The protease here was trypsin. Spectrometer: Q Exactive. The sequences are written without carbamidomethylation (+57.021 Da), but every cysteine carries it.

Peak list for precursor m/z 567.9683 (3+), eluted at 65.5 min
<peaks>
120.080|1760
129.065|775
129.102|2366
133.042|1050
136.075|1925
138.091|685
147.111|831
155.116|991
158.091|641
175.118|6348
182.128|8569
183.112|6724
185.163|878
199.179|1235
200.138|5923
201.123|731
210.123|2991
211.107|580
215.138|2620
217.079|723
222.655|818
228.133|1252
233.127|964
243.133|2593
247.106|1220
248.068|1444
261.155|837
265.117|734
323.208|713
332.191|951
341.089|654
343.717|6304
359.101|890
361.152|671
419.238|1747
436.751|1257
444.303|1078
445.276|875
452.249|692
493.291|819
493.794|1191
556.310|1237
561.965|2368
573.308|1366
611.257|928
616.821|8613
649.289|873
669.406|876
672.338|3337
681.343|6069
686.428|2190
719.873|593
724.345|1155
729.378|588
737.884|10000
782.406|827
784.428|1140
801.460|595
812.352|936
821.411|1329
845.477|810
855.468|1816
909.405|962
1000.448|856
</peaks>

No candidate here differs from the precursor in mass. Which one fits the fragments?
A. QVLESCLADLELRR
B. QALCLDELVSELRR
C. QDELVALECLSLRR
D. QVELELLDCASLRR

Select A (QVLESCLADLELRR).

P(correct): 99%
Fragment matches:
175.12	y1
444.30	y3
222.66	y3²⁺
686.43	y5
343.72	y5²⁺
801.46	y6
436.75	y7²⁺
493.29	y8²⁺
573.31	y9²⁺
616.82	y10²⁺
681.34	y11²⁺
737.88	y12²⁺
228.13	b2
158.09	y1-NH3
669.41	y5-NH3
784.43	y6-NH3
855.47	y7-NH3
672.34	y11-H2O²⁺
729.38	y12-NH3²⁺
210.12	b2-H2O
211.11	b2-NH3
323.21	b3-H2O
452.25	b4-H2O
200.14	a2
561.97	precursor-H2O³⁺
215.14	LE-CO internal
217.08	ES internal
243.13	LE internal
248.07	SC internal
361.15	SCL internal
133.04	imm C(cam)